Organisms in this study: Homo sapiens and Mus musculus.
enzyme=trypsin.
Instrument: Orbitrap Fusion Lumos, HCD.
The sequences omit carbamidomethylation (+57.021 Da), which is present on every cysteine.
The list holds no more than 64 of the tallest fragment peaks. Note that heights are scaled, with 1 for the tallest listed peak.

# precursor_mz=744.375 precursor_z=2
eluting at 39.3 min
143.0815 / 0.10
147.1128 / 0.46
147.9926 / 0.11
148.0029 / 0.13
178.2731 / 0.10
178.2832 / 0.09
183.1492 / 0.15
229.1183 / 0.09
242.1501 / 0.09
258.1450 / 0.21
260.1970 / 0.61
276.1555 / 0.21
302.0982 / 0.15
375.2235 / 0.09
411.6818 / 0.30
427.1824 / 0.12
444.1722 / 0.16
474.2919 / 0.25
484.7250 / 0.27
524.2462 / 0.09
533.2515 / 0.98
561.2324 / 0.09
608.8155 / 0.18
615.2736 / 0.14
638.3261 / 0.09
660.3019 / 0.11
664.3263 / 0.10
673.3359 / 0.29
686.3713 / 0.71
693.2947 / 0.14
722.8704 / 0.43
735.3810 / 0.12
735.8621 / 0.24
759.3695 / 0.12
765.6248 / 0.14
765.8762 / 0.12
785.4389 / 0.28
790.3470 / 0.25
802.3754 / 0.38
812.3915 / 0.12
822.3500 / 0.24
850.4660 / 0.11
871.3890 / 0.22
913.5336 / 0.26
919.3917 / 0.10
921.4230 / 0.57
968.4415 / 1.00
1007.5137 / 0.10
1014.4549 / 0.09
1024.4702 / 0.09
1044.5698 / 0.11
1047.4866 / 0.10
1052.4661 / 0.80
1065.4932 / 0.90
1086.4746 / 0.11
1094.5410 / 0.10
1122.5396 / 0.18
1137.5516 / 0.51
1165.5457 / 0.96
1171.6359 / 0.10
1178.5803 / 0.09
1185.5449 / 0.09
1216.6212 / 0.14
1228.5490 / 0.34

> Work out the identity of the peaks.
147.1128 y1; 260.1970 y2; 375.2235 y3; 474.2919 y4; 686.3713 y6; 785.4389 y7; 913.5336 y8; 1044.5698 y9; 1216.6212 y11; 608.8155 y11^2; 673.3359 y12^2; 143.0815 b1; 444.1722 b4; 802.3754 b7; 1014.4549 b9; 1228.5490 b11; 664.3263 y12-H2O^2; 735.8621 precursor-NH3^2; 302.0982 internal EGD; 427.1824 internal PDVD

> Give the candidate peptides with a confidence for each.
(+43.01)-VEGDMKVPDVDIK, probability 0.90

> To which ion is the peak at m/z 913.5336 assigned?
m/z 913.5336 is y8: the last 8 residues (KVPDVDIK), charge 1+.

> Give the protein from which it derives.
Neuroblast differentiation-associated protein AHNAK (AHNAK, Q09666, Homo sapiens), residues 3116 to 3128.

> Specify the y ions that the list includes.
y1, y2, y3, y4, y6, y7, y8, y9, y11 and y12.

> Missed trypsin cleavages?
Missed after K6; count 1.